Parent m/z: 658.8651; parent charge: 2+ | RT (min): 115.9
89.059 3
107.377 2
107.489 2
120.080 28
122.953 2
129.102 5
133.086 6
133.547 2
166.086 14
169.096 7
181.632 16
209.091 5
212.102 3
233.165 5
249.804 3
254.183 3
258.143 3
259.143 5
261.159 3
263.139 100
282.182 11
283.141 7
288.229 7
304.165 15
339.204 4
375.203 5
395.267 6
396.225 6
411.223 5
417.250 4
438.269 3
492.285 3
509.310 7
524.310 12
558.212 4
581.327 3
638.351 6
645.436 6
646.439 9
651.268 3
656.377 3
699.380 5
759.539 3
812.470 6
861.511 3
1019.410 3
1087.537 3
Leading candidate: GVFINPAIIEPF
Assignment confidence: almost certain, 99%
Alternative assignments: none
Mods: none | Elemental formula: C65H97N13O16 | Calculated mass: 1315.7176 Da | Matched intensity: 65% | Protein match: Sucrose-phosphate synthase 1 (SPS1, Q94BT0) | Protein positions: 570-581 | Peptide ends: one end was not made by the enzyme
Peak identities: imm. F 120.080, a(2) 129.102, y(1) 166.086, internal PA 169.096, internal NP 212.102, internal FI-CO 233.165, internal FI 261.159, y(2) 263.139, internal PAI 282.182, internal NPA 283.141, b(3) 304.165, internal FIN 375.203, internal PAII 395.267, internal INPA 396.225, b(4) 417.250, internal PAIIE 524.310, b(7) 699.380, b(8) 812.470

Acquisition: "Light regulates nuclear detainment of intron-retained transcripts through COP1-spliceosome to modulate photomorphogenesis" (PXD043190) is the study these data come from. The sample was sourced from Arabidopsis thaliana. Sample details: genotype: DCS2 overexpression (YFP tag); treatment: immunoprecipitation bait DCS2 (YFP tag). Peptides were produced with trypsin as the protease. The fragmentation method was HCD, and the measurements were made on Orbitrap Fusion.